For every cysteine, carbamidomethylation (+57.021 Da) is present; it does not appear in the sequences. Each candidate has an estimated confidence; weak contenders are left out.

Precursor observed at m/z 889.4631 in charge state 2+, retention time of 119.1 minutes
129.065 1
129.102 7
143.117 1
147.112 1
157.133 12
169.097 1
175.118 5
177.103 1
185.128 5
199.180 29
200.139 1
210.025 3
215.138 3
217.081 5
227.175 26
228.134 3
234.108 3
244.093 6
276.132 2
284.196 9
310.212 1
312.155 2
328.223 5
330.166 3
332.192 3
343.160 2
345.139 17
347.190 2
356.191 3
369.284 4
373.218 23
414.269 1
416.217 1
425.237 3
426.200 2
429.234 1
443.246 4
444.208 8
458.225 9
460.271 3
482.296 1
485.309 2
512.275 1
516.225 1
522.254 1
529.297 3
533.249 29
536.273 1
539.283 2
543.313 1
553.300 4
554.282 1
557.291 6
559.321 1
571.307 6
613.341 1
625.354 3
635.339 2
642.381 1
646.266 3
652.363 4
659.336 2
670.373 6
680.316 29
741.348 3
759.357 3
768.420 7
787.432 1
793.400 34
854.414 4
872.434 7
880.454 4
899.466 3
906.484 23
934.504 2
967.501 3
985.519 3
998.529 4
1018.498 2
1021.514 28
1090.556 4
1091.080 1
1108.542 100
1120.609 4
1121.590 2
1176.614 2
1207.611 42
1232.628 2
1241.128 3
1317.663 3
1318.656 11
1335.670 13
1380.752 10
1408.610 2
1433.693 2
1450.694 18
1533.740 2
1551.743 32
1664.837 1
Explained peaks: 175.118 -> y1 +R; 373.218 -> y3 +PT; 533.249 -> y4 +C; 680.316 -> y5 +F; 793.400 -> y6 +L; 906.484 -> y7 +I; 1021.514 -> y8 +D; 1108.542 -> y9 +S; 1207.611 -> y10 +V; 1335.670 -> y11 +Q; 1450.694 -> y12 +D; 1551.743 -> y13 +T; 1664.837 -> y14 +L; 227.175 -> b2 +IL; 328.223 -> b3 +T; 443.246 -> b4 +D; 571.307 -> b5 +Q; 670.373 -> b6 +V; 872.434 -> b8 +SD; 985.519 -> b9 +I; 356.191 -> y3-NH3; 516.225 -> y4-NH3; 1317.663 -> y11-H2O; 659.336 -> y11-H2O 2+; 1533.740 -> y13-H2O; 310.212 -> b3-H2O; 425.237 -> b4-H2O; 553.300 -> b5-H2O; 554.282 -> b5-NH3; 652.363 -> b6-H2O; 967.501 -> b9-H2O; 199.180 -> a2; 543.313 -> a5; 642.381 -> a6; 880.454 -> parent-H2O 2+; 200.139 -> int. QV-CO; 215.138 -> int. LT; 217.081 -> int. TD; 228.134 -> int. QV; 244.093 -> int. DQ; 312.155 -> int. LTD-H2O; 330.166 -> int. LTD; 343.160 -> int. DQV; 345.139 -> int. TDQ; 429.234 -> int. SDIL; 444.208 -> int. TDQV; 458.225 -> int. LTDQ
What it could be:
1) ILTDQVSDILFCPTR, probability 99%
Molecular formula: C78H128N20O25S; Monoisotopic mass: 1776.9080 Da; Share of listed intensity explained: 77%; Backbone bonds with an ion: 13 of 14; Protein: UDP-2,3-diacetamido-2,3-dideoxy-D-glucuronate 2-epimerase (wbpI, G3XD61); Position in protein: 135-149; Stretches of unproven order: P13-T14

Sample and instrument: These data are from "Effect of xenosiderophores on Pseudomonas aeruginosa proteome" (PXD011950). Organism of origin: Pseudomonas aeruginosa PAO1. Sample conditions: strain: PAO1; material: cell lysate; medium: iron-starvation medium. Proteins were digested with trypsin. Data acquired on Q Exactive.